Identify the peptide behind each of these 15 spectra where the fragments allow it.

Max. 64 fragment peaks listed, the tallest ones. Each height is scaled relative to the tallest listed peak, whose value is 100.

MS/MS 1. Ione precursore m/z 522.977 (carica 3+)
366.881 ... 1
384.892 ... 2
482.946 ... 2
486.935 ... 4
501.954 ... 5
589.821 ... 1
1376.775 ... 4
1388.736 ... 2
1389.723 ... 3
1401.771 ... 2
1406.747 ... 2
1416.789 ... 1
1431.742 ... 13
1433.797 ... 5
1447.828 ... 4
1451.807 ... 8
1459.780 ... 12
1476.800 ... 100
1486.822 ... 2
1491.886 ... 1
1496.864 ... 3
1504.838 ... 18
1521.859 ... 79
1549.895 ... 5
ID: unidentified

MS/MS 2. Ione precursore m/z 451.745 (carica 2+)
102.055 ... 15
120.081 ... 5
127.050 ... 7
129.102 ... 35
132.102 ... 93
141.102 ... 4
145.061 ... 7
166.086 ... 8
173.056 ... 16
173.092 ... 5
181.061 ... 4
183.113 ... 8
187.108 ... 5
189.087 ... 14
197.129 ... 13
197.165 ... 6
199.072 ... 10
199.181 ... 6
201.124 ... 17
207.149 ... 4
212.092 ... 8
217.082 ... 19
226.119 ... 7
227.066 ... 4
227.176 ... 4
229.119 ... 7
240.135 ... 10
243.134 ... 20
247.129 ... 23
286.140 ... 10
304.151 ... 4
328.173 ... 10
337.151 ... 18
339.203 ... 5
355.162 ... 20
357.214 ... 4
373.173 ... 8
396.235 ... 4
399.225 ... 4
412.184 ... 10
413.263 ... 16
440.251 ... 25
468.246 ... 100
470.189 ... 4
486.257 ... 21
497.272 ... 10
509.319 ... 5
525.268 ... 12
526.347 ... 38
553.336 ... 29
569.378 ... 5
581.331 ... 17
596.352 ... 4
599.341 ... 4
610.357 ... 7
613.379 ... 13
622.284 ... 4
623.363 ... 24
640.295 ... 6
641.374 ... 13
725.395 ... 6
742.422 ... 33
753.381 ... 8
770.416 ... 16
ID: EDKLIGDL
P(correct): 0.95
Also possible: none
Calculated mass: 901.4757 Da | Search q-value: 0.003 | From protein: C-type lectin domain-containing protein (clec-209, G5EBG4) | Order not shown by the fragments: E1-K3
Labelled peaks: 102.055 -> a1; 132.102 -> y1; 145.061 -> int. GD-CO; 173.056 -> int. GD; 199.181 -> int. LI-CO; 217.082 -> a2; 227.066 -> b2-H2O; 227.176 -> int. LI; 229.119 -> y2-H2O; 247.129 -> y2; 286.140 -> y3-H2O; 304.151 -> y3; 355.162 -> b3-H2O; 357.214 -> int. DKL; 373.173 -> b3; 399.225 -> y4-H2O; 468.246 -> b4-H2O; 486.257 -> b4; 581.331 -> b5-H2O; 599.341 -> b5; 753.381 -> b7-H2O

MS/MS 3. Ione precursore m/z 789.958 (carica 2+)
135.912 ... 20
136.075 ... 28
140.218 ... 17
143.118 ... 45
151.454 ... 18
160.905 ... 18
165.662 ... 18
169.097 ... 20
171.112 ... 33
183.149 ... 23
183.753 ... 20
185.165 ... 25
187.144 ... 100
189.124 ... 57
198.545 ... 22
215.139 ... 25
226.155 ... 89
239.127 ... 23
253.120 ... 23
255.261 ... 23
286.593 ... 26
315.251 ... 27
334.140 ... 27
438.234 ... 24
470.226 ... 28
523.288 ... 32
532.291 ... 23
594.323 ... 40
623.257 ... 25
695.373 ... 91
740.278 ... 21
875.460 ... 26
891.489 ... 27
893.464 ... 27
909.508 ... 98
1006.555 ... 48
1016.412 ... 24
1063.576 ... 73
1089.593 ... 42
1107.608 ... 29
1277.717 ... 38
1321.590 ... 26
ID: not identified

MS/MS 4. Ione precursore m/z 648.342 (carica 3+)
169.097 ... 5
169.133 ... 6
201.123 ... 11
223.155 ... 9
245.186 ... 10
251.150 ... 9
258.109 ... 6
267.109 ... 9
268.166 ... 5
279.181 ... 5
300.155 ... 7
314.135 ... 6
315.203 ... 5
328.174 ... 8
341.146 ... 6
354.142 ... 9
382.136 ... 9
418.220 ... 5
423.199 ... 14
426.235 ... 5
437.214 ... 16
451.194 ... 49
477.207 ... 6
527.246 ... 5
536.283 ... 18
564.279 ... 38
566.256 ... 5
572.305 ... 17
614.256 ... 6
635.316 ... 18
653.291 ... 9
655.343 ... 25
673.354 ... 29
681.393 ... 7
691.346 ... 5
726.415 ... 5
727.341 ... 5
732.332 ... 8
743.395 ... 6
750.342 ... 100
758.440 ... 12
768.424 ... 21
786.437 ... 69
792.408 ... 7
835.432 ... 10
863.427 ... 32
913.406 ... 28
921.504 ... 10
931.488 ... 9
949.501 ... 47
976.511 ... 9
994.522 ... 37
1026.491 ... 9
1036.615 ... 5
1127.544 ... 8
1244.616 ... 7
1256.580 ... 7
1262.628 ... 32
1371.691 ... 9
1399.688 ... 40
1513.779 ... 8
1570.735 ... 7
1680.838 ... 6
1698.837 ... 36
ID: KSVQETLYPSEHIADLL
P(correct): 0.99
Also possible: none
Calculated mass: 1942.0048 Da | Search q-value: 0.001 | Order not shown by the fragments: K1-V3, Q4-E5, P9-E11, I13-A14
Labelled peaks: 223.155 -> int. HI-CO; 245.186 -> y2; 251.150 -> int. HI; 258.109 -> int. QE; 267.109 -> int. EH; 300.155 -> int. IAD; 314.135 -> int. PSE; 315.203 -> b3; 328.174 -> b6-H2O++; 354.142 -> int. SEH; 426.235 -> b4-NH3; 437.214 -> int. HIAD; 451.194 -> int. PSEH; 564.279 -> int. PSEHI; 572.305 -> b5; 635.316 -> int. PSEHIA; 655.343 -> b6-H2O; 673.354 -> b6; 681.393 -> y6; 691.346 -> b12-H2O++; 758.440 -> a7; 768.424 -> b7-H2O; 786.437 -> b7; 792.408 -> b14++; 921.504 -> a8; 931.488 -> b8-H2O; 949.501 -> b8; 976.511 -> y9-H2O; 994.522 -> y9; 1244.616 -> b11-H2O; 1262.628 -> b11; 1371.691 -> a12; 1399.688 -> b12; 1680.838 -> b15-H2O; 1698.837 -> b15

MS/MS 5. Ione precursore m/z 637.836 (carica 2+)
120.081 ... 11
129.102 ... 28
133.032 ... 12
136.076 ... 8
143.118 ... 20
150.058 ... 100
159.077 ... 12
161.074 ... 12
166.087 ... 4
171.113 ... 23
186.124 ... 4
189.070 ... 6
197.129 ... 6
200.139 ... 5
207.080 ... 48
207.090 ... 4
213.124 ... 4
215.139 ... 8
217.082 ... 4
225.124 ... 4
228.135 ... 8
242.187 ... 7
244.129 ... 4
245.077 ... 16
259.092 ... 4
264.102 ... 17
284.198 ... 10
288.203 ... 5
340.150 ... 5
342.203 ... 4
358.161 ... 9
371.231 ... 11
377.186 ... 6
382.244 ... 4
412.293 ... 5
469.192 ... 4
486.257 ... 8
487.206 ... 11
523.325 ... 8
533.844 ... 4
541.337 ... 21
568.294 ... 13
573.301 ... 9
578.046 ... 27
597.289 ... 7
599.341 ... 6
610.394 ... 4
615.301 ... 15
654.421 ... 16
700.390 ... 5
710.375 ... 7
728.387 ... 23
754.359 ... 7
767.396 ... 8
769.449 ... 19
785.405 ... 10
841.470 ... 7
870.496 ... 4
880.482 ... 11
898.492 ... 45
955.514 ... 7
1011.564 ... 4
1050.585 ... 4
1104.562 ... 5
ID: none found

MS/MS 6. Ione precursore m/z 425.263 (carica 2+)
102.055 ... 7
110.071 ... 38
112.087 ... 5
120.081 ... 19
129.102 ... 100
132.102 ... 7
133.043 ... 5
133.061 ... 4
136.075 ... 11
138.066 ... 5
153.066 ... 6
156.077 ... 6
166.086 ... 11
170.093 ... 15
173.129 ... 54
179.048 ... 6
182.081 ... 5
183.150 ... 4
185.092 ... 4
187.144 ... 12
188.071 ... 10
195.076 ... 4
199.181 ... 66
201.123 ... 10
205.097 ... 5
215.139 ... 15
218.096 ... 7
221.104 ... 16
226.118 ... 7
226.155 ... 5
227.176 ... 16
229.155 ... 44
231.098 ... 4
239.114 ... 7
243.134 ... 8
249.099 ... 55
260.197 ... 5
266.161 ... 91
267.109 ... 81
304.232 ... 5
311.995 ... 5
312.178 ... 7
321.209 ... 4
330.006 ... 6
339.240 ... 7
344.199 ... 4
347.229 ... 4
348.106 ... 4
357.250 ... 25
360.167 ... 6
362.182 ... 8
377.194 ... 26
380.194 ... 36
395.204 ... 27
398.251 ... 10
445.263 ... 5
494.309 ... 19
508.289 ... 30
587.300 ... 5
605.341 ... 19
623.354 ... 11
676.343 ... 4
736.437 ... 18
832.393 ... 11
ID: ILEHKPL
P(correct): 0.95
Also possible: none
Calculated mass: 848.5120 Da | Order not shown by the fragments: none
Labelled peaks: 102.055 -> imm. E; 110.071 -> imm. H; 132.102 -> y1; 199.181 -> a2; 227.176 -> b2; 229.155 -> y2; 312.178 -> y5++; 339.240 -> y3-H2O; 357.250 -> y3; 362.182 -> int. LEH-H2O; 377.194 -> int. EHK-H2O; 380.194 -> int. LEH; 395.204 -> int. EHK; 494.309 -> y4; 508.289 -> int. LEHK; 605.341 -> y5-H2O; 623.354 -> y5; 736.437 -> y6

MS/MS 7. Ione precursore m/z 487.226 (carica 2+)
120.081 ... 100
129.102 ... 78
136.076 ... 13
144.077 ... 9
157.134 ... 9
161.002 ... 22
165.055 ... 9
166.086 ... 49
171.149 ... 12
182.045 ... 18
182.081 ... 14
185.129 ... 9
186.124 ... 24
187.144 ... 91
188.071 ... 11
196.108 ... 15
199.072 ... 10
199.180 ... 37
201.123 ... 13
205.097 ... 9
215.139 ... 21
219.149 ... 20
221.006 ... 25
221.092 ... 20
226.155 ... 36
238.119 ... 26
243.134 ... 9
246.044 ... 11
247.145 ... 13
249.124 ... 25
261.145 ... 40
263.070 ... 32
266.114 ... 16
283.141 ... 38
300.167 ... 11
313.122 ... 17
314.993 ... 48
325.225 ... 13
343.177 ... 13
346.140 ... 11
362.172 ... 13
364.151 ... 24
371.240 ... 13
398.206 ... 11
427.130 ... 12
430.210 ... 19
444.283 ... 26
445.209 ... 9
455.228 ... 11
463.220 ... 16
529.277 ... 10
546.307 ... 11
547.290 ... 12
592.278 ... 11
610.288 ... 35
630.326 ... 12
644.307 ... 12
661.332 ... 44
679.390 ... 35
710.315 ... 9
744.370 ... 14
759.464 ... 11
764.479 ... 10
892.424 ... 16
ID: none found

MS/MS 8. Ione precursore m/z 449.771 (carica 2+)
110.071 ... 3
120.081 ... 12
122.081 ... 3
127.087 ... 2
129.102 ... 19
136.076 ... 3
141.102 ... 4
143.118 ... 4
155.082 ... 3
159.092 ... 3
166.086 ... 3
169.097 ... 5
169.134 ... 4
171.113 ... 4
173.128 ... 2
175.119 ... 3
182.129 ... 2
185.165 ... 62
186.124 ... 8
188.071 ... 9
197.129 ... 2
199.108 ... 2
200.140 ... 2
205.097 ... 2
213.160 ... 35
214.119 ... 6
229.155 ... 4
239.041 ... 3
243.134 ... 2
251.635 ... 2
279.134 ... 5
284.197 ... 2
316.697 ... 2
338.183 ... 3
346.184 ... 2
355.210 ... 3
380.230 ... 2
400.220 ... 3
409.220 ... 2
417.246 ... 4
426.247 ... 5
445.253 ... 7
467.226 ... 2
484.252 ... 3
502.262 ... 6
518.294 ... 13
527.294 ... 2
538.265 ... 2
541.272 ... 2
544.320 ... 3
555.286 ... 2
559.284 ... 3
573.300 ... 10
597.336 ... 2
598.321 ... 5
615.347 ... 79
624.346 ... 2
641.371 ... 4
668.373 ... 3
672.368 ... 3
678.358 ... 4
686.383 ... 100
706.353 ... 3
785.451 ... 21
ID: IVAPTREL
P(correct): 0.95
Also possible: none
Calculated mass: 897.5284 Da | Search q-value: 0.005 | Order not shown by the fragments: R6-L8
Labelled peaks: 141.102 -> int. AP-CO; 143.118 -> int. VA-CO; 169.097 -> int. AP; 171.113 -> int. VA; 185.165 -> a2; 199.108 -> int. PT; 213.160 -> b2; 243.134 -> y2-H2O; 284.197 -> b3; 355.210 -> int. PTR; 400.220 -> y3-NH3; 417.246 -> y3; 426.247 -> int. APTR; 484.252 -> int. PTRE; 518.294 -> y4; 597.336 -> y5-H2O; 598.321 -> y5-NH3; 615.347 -> y5; 668.373 -> y6-H2O; 686.383 -> y6; 785.451 -> y7

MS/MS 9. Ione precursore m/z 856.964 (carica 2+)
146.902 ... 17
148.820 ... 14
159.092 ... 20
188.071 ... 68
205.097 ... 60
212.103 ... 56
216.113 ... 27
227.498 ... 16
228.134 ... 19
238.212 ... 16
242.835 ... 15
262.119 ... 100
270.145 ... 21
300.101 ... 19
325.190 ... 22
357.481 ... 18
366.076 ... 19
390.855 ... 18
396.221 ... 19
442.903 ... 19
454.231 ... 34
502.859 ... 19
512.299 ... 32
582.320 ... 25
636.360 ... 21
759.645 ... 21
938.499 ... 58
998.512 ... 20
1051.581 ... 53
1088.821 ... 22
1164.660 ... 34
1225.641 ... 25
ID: no confident match

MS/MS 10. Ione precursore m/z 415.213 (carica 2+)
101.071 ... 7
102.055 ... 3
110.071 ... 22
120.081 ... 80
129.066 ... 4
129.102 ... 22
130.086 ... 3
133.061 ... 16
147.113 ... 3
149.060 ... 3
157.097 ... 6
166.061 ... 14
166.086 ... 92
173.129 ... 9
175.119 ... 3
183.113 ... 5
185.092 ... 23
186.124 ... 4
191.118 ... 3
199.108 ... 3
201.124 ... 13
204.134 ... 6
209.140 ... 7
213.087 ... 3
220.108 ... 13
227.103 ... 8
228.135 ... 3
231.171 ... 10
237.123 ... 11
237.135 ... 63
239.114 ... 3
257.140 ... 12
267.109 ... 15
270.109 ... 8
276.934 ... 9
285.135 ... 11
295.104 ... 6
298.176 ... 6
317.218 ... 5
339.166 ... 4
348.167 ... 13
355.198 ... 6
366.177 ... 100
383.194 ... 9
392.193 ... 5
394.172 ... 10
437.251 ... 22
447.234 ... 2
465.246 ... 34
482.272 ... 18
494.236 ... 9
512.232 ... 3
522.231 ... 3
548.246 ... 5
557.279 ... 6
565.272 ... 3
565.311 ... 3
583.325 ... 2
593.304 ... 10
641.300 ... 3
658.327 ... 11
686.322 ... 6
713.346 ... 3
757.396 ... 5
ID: VHEVQAF
P(correct): 0.85
Also possible: none
Calculated mass: 828.4130 Da | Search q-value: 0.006 | From protein: Translocation protein SEC62 (sec-62, Q18093) | Order not shown by the fragments: V1-H2
Labelled peaks: 101.071 -> imm. Q; 102.055 -> imm. E; 110.071 -> imm. H; 120.081 -> imm. F; 166.086 -> y1; 209.140 -> a2; 228.135 -> int. VQ; 237.123 -> y2; 237.135 -> b2; 239.114 -> int. HE-CO; 267.109 -> int. HE; 348.167 -> b3-H2O; 366.177 -> b3; 437.251 -> a4; 447.234 -> b4-H2O; 465.246 -> b4; 494.236 -> int. HEVQ; 565.311 -> a5; 593.304 -> b5

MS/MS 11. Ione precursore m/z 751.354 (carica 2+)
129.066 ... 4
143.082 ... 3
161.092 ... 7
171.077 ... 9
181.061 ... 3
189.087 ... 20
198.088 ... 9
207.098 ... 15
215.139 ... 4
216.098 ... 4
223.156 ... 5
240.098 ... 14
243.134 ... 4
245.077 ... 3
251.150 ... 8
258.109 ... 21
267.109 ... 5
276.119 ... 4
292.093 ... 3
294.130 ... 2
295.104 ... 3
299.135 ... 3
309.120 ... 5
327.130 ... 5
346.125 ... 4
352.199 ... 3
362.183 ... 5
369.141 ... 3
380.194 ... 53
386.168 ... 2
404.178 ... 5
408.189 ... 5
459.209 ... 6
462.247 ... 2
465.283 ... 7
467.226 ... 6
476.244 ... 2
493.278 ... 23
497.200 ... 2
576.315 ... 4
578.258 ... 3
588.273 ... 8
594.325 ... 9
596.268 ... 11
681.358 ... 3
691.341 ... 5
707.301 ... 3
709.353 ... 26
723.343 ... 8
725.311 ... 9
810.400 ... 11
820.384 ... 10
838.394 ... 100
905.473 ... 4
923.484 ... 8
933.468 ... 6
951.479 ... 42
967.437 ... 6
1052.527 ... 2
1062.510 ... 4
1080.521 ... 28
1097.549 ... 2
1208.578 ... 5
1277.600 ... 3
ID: unidentified

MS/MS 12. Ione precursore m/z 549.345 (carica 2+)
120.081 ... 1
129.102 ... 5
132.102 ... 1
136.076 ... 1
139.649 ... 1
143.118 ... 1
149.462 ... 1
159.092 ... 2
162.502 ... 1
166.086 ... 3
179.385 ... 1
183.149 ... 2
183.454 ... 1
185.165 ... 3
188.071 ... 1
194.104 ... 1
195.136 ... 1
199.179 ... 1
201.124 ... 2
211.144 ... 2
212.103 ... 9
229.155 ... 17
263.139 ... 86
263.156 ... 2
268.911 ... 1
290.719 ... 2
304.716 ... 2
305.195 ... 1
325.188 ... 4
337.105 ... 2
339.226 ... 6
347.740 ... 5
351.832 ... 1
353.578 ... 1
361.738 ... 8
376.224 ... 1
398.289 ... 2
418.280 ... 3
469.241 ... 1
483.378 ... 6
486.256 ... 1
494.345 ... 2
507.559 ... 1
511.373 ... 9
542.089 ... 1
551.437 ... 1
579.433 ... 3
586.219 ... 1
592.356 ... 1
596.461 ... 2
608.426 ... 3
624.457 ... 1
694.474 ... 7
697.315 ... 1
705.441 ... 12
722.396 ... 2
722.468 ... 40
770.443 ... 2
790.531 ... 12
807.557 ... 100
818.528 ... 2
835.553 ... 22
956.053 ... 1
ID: RKLIPNIPF
P(correct): 0.95
Also possible: none
Calculated mass: 1096.6757 Da | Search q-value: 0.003 | From protein: Pyruvate carboxylase 1 (pyc-1, O17732) | Order not shown by the fragments: R1-L3
Labelled peaks: 120.081 -> imm. F; 166.086 -> y1; 183.149 -> int. IP-CO; 211.144 -> int. IP; 212.103 -> int. PN; 263.139 -> y2; 304.716 -> b5++; 325.188 -> int. IPN; 361.738 -> b6++; 376.224 -> y3; 398.289 -> b3; 418.280 -> b7++; 483.378 -> a4; 494.345 -> b4-NH3; 511.373 -> b4; 608.426 -> b5; 694.474 -> a6; 705.441 -> b6-NH3; 722.468 -> b6; 807.557 -> a7; 818.528 -> b7-NH3; 835.553 -> b7

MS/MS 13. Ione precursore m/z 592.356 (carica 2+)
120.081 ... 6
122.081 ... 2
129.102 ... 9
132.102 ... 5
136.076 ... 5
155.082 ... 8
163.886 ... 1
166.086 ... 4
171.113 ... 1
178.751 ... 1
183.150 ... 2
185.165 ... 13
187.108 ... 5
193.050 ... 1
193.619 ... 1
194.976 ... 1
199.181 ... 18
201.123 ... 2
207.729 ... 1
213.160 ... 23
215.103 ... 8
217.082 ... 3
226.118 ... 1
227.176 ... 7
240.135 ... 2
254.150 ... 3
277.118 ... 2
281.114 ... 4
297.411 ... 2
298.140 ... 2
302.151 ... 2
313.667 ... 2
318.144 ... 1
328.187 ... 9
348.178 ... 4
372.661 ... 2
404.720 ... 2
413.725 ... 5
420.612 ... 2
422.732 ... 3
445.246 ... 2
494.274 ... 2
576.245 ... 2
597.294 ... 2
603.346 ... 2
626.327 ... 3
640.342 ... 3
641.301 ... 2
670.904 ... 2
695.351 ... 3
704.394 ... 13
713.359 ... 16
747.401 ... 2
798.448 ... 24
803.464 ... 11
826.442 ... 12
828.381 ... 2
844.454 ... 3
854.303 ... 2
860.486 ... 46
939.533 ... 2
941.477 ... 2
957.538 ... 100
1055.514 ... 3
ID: ILPGVTRDSLL
P(correct): 0.99
Also possible: none
Calculated mass: 1182.6972 Da | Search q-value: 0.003 | From protein: Branched-chain-amino-acid aminotransferase, cytosolic (bcat-1, P54688) | Order not shown by the fragments: R7-S9
Labelled peaks: 132.102 -> y1; 155.082 -> int. PG; 199.181 -> a2; 201.123 -> int. VT; 227.176 -> b2; 254.150 -> int. PGV; 603.346 -> y5; 626.327 -> int. PGVTRD; 704.394 -> y6; 803.464 -> y7; 860.486 -> y8; 939.533 -> b9; 957.538 -> y9

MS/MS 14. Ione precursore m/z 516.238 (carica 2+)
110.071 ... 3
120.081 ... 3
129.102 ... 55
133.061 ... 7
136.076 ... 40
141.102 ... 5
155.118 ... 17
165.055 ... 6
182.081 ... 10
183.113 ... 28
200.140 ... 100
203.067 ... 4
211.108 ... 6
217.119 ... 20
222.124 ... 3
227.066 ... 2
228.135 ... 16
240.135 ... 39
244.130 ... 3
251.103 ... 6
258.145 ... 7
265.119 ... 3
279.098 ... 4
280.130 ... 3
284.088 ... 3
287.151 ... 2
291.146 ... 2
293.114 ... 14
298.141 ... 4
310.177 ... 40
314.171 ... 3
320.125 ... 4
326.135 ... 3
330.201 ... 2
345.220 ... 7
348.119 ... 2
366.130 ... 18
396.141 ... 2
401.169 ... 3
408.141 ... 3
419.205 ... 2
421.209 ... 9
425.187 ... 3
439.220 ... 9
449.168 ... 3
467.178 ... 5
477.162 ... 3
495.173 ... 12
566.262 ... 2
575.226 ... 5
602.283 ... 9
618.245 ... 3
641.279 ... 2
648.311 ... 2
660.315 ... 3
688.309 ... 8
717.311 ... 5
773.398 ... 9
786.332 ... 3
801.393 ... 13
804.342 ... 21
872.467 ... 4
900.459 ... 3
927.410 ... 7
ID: NLSDYEKY
P(correct): 0.99
Also possible: none
Calculated mass: 1030.4607 Da | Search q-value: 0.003 | From protein: Methyltransferase-like protein 17, mitochondrial (metl-17, A0A8D9I604) | Order not shown by the fragments: N1-L2
Labelled peaks: 136.076 -> imm. Y; 182.081 -> y1; 200.140 -> a2; 203.067 -> int. SD; 211.108 -> b2-NH3; 228.135 -> b2; 240.135 -> int. EK-H2O; 251.103 -> int. DY-CO; 258.145 -> int. EK; 265.119 -> int. YE-CO; 279.098 -> int. DY; 293.114 -> int. YE; 298.141 -> b3-NH3; 310.177 -> y2; 348.119 -> int. SDY-H2O; 366.130 -> int. SDY; 408.141 -> int. DYE; 421.209 -> y3-H2O; 439.220 -> y3; 495.173 -> int. SDYE; 602.283 -> y4; 717.311 -> y5; 786.332 -> y6-H2O; 804.342 -> y6

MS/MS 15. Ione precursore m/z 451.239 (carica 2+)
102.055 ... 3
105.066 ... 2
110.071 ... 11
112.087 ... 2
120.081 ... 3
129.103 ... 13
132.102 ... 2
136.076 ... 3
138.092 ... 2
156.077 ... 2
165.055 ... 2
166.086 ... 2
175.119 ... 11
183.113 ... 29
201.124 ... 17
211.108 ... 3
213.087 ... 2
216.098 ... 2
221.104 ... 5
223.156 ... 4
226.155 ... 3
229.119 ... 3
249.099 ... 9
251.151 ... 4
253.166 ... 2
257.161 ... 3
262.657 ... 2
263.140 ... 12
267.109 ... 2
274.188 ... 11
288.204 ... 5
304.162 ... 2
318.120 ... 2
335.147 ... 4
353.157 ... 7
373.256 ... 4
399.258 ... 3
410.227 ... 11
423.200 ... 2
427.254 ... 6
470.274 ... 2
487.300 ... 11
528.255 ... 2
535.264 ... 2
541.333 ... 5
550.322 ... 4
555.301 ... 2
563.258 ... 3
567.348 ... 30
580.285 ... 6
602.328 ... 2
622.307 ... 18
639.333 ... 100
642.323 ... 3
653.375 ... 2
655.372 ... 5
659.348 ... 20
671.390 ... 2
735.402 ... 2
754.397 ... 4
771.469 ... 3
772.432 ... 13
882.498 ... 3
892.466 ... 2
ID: no confident match

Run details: Species: Caenorhabditis elegans. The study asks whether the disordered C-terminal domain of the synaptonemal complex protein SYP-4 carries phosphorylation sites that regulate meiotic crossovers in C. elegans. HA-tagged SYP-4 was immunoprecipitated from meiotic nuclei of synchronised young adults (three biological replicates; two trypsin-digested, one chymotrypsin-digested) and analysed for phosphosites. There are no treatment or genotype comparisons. Proteolysis: chymotrypsin.